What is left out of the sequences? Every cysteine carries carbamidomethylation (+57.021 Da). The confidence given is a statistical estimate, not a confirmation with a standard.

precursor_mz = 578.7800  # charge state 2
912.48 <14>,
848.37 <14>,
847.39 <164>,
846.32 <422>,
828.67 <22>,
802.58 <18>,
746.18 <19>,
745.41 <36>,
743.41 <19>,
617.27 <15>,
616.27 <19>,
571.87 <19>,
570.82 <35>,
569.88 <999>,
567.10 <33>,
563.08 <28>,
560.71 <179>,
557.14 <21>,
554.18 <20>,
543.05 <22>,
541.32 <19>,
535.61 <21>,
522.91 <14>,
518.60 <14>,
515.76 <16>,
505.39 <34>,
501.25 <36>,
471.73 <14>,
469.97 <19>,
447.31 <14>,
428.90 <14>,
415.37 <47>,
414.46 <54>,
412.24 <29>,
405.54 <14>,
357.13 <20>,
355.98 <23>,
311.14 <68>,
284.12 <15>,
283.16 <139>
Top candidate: NEILFDDYK
Posterior probability: 45%
Could also be: something unlisted (confidence 55%)
Precursor neutral mass: 1155.545 Da
Peak identities:
912.48 <14> (?),
848.37 <14> (?),
847.39 <164> (?),
846.32 <422> (?),
828.67 <22> (?),
802.58 <18> (?),
746.18 <19> (?),
745.41 <36> (?),
743.41 <19> (?),
617.27 <15> (?),
616.27 <19> (?),
571.87 <19> (?),
570.82 <35> (?),
569.88 <999> (p-H2O++),
567.10 <33> (?),
563.08 <28> (?),
560.71 <179> (?),
557.14 <21> (?),
554.18 <20> (?),
543.05 <22> (?),
541.32 <19> (?),
535.61 <21> (?),
522.91 <14> (?),
518.60 <14> (?),
515.76 <16> (?),
505.39 <34> (?),
501.25 <36> (?),
471.73 <14> (?),
469.97 <19> (?),
447.31 <14> (?),
428.90 <14> (?),
415.37 <47> (?),
414.46 <54> (?),
412.24 <29> (?),
405.54 <14> (?),
357.13 <20> (?),
355.98 <23> (?),
311.14 <68> (?),
284.12 <15> (?),
283.16 <139> (?)

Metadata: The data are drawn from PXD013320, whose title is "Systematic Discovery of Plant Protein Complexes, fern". Sample organism: Ceratopteris richardii. Experimental condition: run type: fraction series; material: frond extract; extract: native extract, size exclusion chromatography. Digested with trypsin. Note that the instrument was Orbitrap Fusion. Expect fragment mass errors of up to 0.5 m/z.